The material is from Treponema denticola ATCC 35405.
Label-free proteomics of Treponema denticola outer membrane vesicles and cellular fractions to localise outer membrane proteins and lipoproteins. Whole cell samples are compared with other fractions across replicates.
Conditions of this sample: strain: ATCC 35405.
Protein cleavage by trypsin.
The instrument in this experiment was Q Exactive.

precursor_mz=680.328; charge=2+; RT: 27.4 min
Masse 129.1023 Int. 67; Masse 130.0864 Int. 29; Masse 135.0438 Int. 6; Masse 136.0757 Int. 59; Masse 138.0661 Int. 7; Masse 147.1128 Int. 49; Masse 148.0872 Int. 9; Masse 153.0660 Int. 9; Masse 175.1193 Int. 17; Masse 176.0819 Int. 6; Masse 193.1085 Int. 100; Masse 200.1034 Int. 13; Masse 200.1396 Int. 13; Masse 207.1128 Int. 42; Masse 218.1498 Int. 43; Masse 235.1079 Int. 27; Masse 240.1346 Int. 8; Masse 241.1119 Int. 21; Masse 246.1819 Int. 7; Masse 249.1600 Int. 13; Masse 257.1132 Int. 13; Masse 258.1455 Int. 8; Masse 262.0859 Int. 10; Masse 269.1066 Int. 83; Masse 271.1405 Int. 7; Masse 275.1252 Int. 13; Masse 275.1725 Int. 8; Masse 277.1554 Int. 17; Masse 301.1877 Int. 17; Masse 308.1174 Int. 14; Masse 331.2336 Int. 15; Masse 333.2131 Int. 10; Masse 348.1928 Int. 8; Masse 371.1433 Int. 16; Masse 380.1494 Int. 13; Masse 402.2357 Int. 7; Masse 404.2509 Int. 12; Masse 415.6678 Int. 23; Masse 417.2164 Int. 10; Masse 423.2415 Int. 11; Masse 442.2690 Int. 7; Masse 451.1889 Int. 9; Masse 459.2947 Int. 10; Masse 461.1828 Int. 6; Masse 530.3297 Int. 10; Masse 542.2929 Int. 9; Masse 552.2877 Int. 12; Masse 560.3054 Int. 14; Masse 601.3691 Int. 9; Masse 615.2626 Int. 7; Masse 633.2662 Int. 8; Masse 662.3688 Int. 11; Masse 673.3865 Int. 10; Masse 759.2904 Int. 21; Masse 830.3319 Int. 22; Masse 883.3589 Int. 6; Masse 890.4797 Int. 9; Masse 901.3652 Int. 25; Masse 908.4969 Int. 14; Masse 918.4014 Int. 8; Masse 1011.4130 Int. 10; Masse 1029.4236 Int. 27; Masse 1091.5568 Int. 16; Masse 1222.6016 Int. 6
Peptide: HMTC(cam)TQAAQIAK [high, 99%]
PTMs: carbamidomethylation on C4
Calculated mass: 1358.6435 Da
Explained intensity: 53%
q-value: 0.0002
Protein's organism: Treponema denticola
Peak labels:
  269.11 b2
  129.10 y1-H2O
  147.11 y1
  218.15 y2
  130.09 y1-NH3
  1029.42 b9
  901.37 b8
  415.67 b7²⁺
  830.33 b7
  241.11 a2
  759.29 b6
  301.19 y6²⁺
  1091.56 y10
  371.14 b6-H2O²⁺
  331.23 y3
  380.15 b6²⁺
  200.10 int. QA
  200.14 y2-H2O
  262.09 int. TC(cam)
  1011.41 b9-H2O
  530.33 y5
  459.29 y4
  601.37 y6
  451.19 b8²⁺
  271.14 int. QAA
  442.27 y4-NH3
  883.36 b8-H2O
  1222.60 y11
  461.18 int. C(cam)TQA